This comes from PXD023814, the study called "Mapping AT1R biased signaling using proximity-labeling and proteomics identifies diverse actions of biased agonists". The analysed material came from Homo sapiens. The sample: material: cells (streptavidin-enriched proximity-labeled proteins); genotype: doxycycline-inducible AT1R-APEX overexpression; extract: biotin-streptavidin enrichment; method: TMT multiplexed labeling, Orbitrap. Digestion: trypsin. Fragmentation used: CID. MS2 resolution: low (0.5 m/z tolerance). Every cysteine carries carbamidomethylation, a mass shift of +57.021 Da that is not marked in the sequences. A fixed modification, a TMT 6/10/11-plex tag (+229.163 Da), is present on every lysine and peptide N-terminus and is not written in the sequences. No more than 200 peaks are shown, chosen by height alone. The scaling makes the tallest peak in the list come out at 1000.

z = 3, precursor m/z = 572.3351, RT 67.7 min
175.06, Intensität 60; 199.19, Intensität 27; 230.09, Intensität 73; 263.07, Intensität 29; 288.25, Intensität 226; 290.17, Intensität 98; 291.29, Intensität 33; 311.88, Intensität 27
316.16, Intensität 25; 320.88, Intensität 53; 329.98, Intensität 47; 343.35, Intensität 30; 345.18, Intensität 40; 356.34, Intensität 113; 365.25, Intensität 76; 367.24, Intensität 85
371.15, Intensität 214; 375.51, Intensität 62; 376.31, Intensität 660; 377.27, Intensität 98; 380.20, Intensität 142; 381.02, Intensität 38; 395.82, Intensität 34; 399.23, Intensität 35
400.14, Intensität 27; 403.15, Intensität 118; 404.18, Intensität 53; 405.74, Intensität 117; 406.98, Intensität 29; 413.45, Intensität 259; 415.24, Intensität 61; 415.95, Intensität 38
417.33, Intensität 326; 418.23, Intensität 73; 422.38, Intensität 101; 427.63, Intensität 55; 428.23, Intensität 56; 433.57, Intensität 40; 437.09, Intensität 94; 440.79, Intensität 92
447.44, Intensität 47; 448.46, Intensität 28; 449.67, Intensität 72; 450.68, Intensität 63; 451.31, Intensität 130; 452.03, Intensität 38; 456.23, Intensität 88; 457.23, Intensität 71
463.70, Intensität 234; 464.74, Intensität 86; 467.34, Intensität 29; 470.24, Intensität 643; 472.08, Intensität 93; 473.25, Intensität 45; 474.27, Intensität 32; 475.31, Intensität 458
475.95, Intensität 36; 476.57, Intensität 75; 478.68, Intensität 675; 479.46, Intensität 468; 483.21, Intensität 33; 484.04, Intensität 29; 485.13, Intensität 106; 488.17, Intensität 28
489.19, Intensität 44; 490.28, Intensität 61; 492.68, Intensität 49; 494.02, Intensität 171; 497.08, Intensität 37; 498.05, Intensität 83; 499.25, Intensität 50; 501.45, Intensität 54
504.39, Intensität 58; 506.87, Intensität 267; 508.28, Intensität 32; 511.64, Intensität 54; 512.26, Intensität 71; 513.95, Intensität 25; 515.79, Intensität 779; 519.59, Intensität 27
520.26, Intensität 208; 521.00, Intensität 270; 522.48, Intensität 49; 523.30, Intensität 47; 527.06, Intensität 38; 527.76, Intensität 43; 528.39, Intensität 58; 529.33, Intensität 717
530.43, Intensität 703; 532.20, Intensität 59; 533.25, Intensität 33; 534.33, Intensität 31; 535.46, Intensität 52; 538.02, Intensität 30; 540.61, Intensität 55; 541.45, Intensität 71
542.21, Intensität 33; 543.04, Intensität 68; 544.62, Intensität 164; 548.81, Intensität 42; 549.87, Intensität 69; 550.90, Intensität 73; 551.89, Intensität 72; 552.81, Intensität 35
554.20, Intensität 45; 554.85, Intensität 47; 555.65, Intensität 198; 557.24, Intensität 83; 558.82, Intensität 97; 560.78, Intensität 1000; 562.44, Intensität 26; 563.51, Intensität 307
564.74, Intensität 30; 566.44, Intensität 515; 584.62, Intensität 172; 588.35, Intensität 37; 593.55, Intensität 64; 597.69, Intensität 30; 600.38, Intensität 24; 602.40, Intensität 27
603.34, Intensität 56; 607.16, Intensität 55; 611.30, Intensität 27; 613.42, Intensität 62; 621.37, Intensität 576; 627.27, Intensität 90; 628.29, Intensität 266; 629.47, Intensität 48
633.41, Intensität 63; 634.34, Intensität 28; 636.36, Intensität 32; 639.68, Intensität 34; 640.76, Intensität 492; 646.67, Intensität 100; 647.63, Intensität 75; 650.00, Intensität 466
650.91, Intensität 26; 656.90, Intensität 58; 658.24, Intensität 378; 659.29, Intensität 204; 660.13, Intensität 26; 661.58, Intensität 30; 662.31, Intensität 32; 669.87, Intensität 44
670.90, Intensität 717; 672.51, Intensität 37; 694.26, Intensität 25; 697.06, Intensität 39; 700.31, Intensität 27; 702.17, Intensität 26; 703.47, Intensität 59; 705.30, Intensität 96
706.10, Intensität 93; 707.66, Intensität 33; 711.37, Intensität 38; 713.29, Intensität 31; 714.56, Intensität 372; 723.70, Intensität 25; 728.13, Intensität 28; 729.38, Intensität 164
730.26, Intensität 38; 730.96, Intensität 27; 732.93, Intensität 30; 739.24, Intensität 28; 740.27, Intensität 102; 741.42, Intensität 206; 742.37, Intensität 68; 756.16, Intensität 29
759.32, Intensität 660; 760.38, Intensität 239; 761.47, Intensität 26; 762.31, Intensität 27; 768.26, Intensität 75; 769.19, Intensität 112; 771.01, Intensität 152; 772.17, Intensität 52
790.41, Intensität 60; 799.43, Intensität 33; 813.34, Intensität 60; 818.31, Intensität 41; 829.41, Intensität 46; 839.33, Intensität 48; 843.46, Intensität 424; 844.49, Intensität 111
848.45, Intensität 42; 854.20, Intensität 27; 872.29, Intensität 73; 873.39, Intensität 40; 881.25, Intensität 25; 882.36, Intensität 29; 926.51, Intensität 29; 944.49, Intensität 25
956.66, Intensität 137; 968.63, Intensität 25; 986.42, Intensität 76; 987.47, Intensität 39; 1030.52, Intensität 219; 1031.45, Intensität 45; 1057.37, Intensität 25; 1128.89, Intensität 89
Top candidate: VGELTNLTQIELR
ID confidence: secure, 99%
Other contenders: none close
Chemical formula: C72[13C]4H132N19[15N]O24
Theoretical neutral mass: 1713.9828 Da
Precursor error: +0.4 ppm
Backbone bonds with an ion: 8 of 12
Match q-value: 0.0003
Source protein: Volume-regulated anion channel subunit LRRC8A (LRRC8A, Q8IWT6)
Protein positions: 750-762
Neutral mass: 1713.983 Da
Assigned peaks:
y1: 175.06
y2: 288.25
y6²⁺: 380.20
b6-H2O²⁺: 413.45
y3: 417.33
y3 M+1: 418.23
b6²⁺: 422.38
y7²⁺: 437.09
b7²⁺: 478.68
y8²⁺: 494.02
b8-H2O²⁺: 520.26
b8²⁺: 529.33
y9²⁺: 544.62
precursor-H2O³⁺: 566.44
b4: 628.29
b4 M+1: 629.47
b10-H2O²⁺: 640.76
b10²⁺: 650.00
y5: 658.24
y5 M+1: 659.29
b11²⁺: 714.56
b5: 729.38
b5 M+1: 730.26
y6: 759.32
y6 M+1: 760.38
b12²⁺: 771.01
b6: 843.46
b6 M+1: 844.49
b7: 956.66